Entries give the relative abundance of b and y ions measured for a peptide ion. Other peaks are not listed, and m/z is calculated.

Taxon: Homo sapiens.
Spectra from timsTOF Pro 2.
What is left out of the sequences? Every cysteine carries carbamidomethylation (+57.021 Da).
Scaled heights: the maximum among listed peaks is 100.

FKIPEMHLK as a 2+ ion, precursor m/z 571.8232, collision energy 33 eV
276.171 [26] b2;
389.255 [25] b3;
397.256 [26] y3;
528.296 [27] y4;
615.350 [5] b5;
657.339 [12] y5;
746.391 [15] b6;
754.392 [100] y6;
867.476 [82] y7;
883.449 [25] b7;
995.571 [5] y8;
996.534 [11] b8

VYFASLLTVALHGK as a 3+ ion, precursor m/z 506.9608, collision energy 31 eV
204.134 [75] y2;
341.193 [71] y3;
481.245 [39] b4;
525.314 [93] y5;
568.277 [56] b5;
624.383 [63] y6;
710.403 [97] y13^2+;
725.430 [100] y7;
838.515 [23] y8;
895.492 [35] b8;
951.599 [19] y9;
1109.668 [39] y11;
1178.682 [9] b11

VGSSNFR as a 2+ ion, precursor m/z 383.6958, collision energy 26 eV
322.187 [3] y2;
436.230 [2] y3;
523.262 [6] y4;
592.273 [5] b6;
610.294 [5] y5;
667.316 [100] y6

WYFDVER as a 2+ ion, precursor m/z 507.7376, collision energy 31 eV
403.230 [100] y3;
497.218 [63] b3;
518.257 [70] y4;
665.325 [68] y5;
828.389 [70] y6;
840.356 [7] b6

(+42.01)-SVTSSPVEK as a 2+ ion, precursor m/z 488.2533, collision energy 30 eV
229.118 [71] b2;
330.166 [47] b3;
375.224 [76] y3;
559.309 [58] y5;
646.341 [55] y6;
747.388 [100] y7;
829.394 [49] b8

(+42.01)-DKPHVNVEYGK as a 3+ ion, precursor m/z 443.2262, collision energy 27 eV
298.158 [48] y5^2+;
355.179 [38] y6^2+;
404.714 [62] y7^2+;
481.241 [29] b8^2+;
520.251 [100] b4;
619.320 [44] b5;
709.352 [100] y6;
808.420 [26] y7

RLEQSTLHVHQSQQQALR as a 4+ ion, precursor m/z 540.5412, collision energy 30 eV
359.240 [37] y3;
399.235 [57] b3;
487.299 [38] y4;
527.294 [40] b4;
532.796 [100] b9^2+;
548.286 [52] y9^2+;
597.821 [35] y10^2+;
601.325 [45] b10^2+;
614.326 [46] b5;
615.357 [59] y5;
666.350 [32] y11^2+;
708.871 [28] b12^2+;
715.373 [41] b6;
743.416 [30] y6;
773.416 [45] y13^2+;
828.457 [32] b7;
830.448 [24] y7;
836.929 [36] b14^2+;
965.516 [21] b8;
1064.585 [26] b9;
1095.565 [20] y9